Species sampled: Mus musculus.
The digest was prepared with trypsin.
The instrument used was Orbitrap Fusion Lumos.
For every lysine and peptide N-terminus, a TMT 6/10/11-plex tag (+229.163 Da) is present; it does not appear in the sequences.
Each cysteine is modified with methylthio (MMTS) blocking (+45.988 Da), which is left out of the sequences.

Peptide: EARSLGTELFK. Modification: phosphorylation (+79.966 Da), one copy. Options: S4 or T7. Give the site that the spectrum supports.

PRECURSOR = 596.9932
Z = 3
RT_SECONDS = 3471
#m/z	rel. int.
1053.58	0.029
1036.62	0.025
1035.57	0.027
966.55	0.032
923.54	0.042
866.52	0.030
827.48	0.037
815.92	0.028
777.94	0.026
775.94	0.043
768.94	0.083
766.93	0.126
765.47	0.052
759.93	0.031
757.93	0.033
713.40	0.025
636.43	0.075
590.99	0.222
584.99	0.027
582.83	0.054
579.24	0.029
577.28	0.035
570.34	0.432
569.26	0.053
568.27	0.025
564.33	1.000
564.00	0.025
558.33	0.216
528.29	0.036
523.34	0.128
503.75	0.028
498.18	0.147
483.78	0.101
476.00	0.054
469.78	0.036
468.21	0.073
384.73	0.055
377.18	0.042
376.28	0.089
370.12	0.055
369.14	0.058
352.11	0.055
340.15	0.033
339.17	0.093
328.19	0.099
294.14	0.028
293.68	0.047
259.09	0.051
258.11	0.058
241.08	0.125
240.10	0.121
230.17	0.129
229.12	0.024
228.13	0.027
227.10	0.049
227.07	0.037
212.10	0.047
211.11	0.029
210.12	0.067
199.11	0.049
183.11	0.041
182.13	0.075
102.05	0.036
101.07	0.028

S4, not T7, is consistent with b4^2+ at 377.18, y5 at 866.52 and y6 at 923.54. Site assignment: S4 (EARS[Phospho]LGTELFK).

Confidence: 99%
Peak identities:
- y1, 376.28
- y2, 523.34
- y3, 636.43
- y4, 765.47
- y5, 866.52
- y6, 923.54
- y7, 1036.62
- b3^2+, 293.68
- b4^2+, 377.18
- b8^2+, 577.28
- b4-H3PO4^2+, 328.19
- b5-H3PO4^2+, 384.73
- b7-H2O^2+, 503.75
- b8-H3PO4^2+, 528.29
- b8-H2O^2+, 568.27
- parent-H3PO4^3+, 564.33
- parent-H2O^3+, 590.99
- E immonium, 102.05
- tag ion, 230.17